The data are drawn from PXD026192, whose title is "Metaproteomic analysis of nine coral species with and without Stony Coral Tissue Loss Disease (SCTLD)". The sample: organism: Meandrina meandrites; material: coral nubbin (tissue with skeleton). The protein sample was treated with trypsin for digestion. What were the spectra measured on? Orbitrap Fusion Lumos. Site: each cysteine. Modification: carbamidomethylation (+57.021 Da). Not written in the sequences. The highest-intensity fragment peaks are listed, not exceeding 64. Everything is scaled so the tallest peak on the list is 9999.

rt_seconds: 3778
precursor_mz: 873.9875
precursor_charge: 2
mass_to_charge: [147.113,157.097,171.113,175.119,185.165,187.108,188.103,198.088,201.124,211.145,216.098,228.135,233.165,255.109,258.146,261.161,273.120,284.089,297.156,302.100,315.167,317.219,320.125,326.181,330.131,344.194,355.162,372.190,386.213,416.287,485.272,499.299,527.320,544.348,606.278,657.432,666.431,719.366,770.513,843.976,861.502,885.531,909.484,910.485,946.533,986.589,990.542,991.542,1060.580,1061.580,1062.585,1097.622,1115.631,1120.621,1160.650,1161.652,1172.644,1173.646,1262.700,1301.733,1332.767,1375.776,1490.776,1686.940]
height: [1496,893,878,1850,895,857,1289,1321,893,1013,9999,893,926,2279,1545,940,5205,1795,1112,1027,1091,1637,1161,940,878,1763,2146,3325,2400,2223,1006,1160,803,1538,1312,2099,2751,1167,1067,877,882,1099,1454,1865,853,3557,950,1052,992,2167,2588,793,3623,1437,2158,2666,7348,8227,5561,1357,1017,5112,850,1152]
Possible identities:
* NTGVLFETDILQVGIK, probability 99%
Modified residues: none
Elemental formula: C79H131N19O25
Monoisotopic mass: 1745.9564 Da
Matched intensity: 50%
Observed mass: 1745.960 Da
Residues the ladder does not order: N1-T2, T8-D9, G14-I15
Ion assignments: 147.113: y1, 317.219: y3, 416.287: y4, 544.348: y5, 657.432: y6, 770.513: y7, 986.589: y9, 1115.631: y10, 1262.700: y11, 1375.776: y12, 216.098: b2, 273.120: b3, 372.190: b4, 485.272: b5, 527.320: y5-NH3, 1097.622: y10-H2O, 198.088: b2-H2O, 255.109: b3-H2O, 355.162: b4-NH3, 188.103: a2, 344.194: a4, 157.097: internal-GV, 171.113: internal-GI, 228.135: internal-QV, 233.165: internal-LF-CO, 258.146: internal-TGV, 261.161: internal-LF